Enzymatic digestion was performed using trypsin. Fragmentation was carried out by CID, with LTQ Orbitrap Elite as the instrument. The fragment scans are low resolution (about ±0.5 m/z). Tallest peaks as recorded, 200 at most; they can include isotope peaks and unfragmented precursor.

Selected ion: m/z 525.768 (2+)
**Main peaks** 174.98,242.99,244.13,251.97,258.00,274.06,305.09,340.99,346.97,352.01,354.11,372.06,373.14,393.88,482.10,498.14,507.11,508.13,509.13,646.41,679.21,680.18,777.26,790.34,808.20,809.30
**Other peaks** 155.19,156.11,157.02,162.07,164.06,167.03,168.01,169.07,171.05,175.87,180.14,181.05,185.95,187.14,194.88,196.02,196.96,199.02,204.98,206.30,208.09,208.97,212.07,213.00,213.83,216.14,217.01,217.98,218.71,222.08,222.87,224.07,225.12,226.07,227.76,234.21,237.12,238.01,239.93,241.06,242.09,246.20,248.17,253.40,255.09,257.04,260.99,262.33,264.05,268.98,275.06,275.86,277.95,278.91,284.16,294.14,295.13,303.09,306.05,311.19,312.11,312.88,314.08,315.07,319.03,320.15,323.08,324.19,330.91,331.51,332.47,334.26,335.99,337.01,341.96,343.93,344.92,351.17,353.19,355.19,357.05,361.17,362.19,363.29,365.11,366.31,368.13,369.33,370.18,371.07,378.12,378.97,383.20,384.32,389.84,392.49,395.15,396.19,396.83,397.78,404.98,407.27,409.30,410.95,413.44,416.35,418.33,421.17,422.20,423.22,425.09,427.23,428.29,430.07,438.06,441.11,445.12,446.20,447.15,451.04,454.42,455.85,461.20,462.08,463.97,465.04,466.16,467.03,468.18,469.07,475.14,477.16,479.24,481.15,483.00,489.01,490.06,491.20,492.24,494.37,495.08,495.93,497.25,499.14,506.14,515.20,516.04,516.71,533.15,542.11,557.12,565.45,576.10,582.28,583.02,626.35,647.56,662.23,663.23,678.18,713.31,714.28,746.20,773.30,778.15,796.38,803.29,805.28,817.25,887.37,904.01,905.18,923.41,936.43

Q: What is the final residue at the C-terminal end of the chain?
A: Lysine, written K.

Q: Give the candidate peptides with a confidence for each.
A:
* GGKEPNYSAK 99%

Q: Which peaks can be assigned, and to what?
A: 242.99 -> b3, 305.09 -> y3, 354.11 -> b4-H2O, 355.19 -> b4-H2O isotope, 372.06 -> b4, 373.14 -> b4 isotope, 468.18 -> y4, 497.25 -> y9(2+), 679.21 -> y6, 680.18 -> y6 isotope, 746.20 -> b7, 790.34 -> y7-H2O, 808.20 -> y7, 809.30 -> y7 isotope

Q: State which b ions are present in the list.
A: b3, b4 and b7.

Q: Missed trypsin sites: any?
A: Yes: after K3 (1 in all).

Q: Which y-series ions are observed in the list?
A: y3, y4, y6, y7 and y9.

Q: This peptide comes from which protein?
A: Phospho-2-dehydro-3-deoxyheptonate aldolase, Phe-sensitive (aroG, P0AB92), residues 235 to 244.